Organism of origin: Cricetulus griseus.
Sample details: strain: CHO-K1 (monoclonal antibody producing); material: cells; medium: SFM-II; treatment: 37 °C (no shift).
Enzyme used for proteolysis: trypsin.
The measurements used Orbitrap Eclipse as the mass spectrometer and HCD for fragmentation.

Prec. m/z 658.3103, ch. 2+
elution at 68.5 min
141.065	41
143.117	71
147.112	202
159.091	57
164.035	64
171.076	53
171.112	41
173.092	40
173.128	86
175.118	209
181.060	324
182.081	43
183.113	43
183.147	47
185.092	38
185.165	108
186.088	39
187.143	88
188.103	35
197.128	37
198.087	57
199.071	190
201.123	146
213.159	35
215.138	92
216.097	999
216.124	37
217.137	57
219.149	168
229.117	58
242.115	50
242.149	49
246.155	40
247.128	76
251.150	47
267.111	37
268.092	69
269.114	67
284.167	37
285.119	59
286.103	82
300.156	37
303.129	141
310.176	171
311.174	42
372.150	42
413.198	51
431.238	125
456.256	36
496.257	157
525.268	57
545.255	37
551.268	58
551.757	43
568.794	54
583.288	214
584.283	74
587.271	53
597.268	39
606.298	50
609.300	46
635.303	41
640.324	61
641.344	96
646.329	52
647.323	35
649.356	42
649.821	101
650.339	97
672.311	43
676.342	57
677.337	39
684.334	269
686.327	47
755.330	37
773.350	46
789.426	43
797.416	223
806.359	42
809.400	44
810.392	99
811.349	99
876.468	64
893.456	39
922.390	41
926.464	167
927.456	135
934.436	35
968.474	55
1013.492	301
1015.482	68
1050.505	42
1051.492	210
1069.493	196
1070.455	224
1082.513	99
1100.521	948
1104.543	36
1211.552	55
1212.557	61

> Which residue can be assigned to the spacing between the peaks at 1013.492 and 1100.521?
A residue mass of 87.032, that of serine (S), matches the observed gap of 87.029.

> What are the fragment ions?
y1 147.112
y2 310.176
y3 496.257
y4 583.288
y5 684.334
y6 797.416
y7 926.464
y8 1013.492
y9 1100.521
b2 216.097
b3 303.129
y9-H2O 1082.513
y10-NH3 1211.552
b2-H2O 198.087
b2-NH3 199.071
b3-H2O 285.119
b3-NH3 286.103
b4-H2O 372.150
a2 188.103
int(LT-CO) 187.143
int(LT-H2O) 197.128
int(LT) 215.138
Imm-W 159.091
y10-NH3 M+1 1212.557

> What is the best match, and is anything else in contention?
SQSSELTSWYK
Estimated probability: 99%
Close rivals: n/a

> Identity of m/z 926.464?
m/z 926.464 is y7: the last 7 residues (ELTSWYK), charge 1+.

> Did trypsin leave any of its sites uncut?
Zero.

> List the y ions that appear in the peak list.
y1, y2, y3, y4, y5, y6, y7, y8 and y9.

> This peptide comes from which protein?
HBS1-like protein (Hbs1l, A0A8C2N341), residues 454 to 464.